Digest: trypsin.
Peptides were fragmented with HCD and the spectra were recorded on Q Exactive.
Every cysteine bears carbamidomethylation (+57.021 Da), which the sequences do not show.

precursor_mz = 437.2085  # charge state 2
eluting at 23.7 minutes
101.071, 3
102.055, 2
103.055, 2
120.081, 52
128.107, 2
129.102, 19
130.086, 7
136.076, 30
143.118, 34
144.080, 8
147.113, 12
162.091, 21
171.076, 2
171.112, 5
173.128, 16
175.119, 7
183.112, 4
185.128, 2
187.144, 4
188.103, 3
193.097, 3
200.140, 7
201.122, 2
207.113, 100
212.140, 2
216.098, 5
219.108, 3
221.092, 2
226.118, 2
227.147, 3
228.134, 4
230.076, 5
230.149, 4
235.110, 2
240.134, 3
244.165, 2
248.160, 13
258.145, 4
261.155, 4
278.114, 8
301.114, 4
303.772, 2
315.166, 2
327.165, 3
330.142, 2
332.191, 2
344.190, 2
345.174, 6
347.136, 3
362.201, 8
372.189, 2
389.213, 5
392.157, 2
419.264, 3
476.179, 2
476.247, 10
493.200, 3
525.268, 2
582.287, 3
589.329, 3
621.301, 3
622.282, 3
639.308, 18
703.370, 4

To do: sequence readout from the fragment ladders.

Precursor m/z 437.2085, charge 2+, neutral mass 872.402 Da.

y ladder from the C-terminus, baseline water + proton = 19.018:
y1 147.113: +128.095 = K
y2 248.160: +101.047 = T
y3 362.201: +114.041 = N
y4 525.268: +163.067 = Y
y5 582.287: +57.019 = G
y6 639.308: +57.021 = G
How far from the last y ion to MH+? 234.10 = a gap (could be A + Y, or F + S, or H + P, in either order)

Reading, N- to C-terminus: [gap 234.10]GGYNTK (unresolved stretches are given as masses).

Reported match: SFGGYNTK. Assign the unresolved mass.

234.10 = SF (calculated 234.100)
The whole peptide comes to 872.403 Da, against 872.402 measured.

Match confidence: 99%
What each peak is:
m/z 120.081: Imm-F
m/z 129.102: y1-18
m/z 130.086: y1-17
m/z 136.076: Imm-Y
m/z 147.113: y1
m/z 188.103: NT-28 internal
m/z 193.097: GY-28 internal
m/z 207.113: a2
m/z 216.098: NT internal
m/z 221.092: GY internal
m/z 230.149: y2-18
m/z 235.110: b2
m/z 248.160: y2
m/z 278.114: YN internal
m/z 344.190: y3-18
m/z 345.174: y3-17
m/z 362.201: y3
m/z 392.157: GGYN internal
m/z 525.268: y4
m/z 582.287: y5
m/z 621.301: y6-18
m/z 622.282: y6-17
m/z 639.308: y6